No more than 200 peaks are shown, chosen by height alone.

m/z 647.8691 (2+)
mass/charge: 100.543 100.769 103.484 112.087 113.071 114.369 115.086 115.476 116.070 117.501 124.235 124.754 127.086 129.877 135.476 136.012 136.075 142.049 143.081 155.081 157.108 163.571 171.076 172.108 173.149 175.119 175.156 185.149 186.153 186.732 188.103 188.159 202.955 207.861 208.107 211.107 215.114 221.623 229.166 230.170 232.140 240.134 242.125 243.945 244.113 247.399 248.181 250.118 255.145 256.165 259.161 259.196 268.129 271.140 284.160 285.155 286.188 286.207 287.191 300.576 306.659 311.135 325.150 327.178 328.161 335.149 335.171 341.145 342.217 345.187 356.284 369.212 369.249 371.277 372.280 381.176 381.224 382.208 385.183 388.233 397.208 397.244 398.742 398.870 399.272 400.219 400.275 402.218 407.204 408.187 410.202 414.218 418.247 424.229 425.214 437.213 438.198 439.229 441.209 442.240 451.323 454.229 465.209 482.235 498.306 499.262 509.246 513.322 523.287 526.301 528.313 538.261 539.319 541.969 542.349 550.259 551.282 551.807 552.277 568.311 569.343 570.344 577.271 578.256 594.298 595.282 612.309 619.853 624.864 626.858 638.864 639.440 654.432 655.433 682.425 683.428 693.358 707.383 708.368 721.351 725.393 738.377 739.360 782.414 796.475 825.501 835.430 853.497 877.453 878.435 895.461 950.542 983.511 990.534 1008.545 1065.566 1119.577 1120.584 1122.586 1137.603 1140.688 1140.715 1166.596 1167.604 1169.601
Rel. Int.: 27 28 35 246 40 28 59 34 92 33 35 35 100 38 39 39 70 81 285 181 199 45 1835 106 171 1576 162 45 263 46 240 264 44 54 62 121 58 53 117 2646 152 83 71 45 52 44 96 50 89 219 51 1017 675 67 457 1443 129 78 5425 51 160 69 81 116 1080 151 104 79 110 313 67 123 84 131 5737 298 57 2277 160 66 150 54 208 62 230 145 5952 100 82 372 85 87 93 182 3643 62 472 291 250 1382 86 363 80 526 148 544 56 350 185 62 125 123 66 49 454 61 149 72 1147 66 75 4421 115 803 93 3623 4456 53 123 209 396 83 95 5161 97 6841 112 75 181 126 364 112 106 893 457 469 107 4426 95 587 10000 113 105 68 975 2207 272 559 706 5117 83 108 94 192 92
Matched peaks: 175.119 y1; 232.140 y2; 345.187 y3; 442.240 y4; 499.262 y5; 612.309 y6; 306.659 y6 2+; 725.393 y7; 782.414 y8; 895.461 y9; 1008.545 y10; 287.191 b1; 400.275 b2; 513.322 b3; 570.344 b4; 683.428 b5; 796.475 b6; 853.497 b7; 950.542 b8; 157.108 y1-H2O; 215.114 y2-NH3; 327.178 y3-H2O; 328.161 y3-NH3; 424.229 y4-H2O; 425.214 y4-NH3; 482.235 y5-NH3; 595.282 y6-NH3; 708.368 y7-NH3; 878.435 y9-NH3; 259.196 a1; 372.280 a2; 542.349 a4; 655.433 a5; 825.501 a7; 638.864 prec-H2O 2+; 127.086 internal GP-CO; 143.081 internal P(ox)G-CO; 155.081 internal GP; 171.076 internal P(ox)G; 211.107 internal PP(ox); 268.129 internal P(ox)GP; 284.160 internal LP(ox)G; 325.150 internal GPP(ox)G; 381.176 internal P(ox)GPP(ox); 397.208 internal P(ox)GLP(ox); 397.244 internal LP(ox)GL; 438.198 internal P(ox)GPP(ox)G; 454.229 internal P(ox)GLP(ox)G; 551.282 internal P(ox)GLP(ox)GP; 112.087 imm(R-NH3); 230.170 whole tag
Top candidate: (tmt)-GLP(ox)GLP(ox)GPP(ox)GR, probability 90%
Mods: a TMT 6/10/11-plex tag on the N-terminus, oxidation on P3, oxidation on P6 and oxidation on P9
Chemical formula: C54[13C]4H96N15[15N]O17
Monoisotopic mass: 1293.7244 Da
Precursor error: -0.6 ppm
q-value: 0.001
Protein: Collagen alpha-4(IV) chain (Col4a4, Q9QZR9)
Protein positions: 605-615
Protein's organism: Mus musculus
Neutral mass: 1293.724 Da
Residues the ladder does not order: none

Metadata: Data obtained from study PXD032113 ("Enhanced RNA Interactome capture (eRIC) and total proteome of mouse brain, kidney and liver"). organism=Mus musculus. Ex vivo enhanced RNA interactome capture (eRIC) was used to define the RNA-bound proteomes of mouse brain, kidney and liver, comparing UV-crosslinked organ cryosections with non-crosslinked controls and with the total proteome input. The sample: strain: C57BL/6J; genotype: wild type. Proteolysis: trypsin. The instrument in this experiment was Orbitrap Fusion Lumos.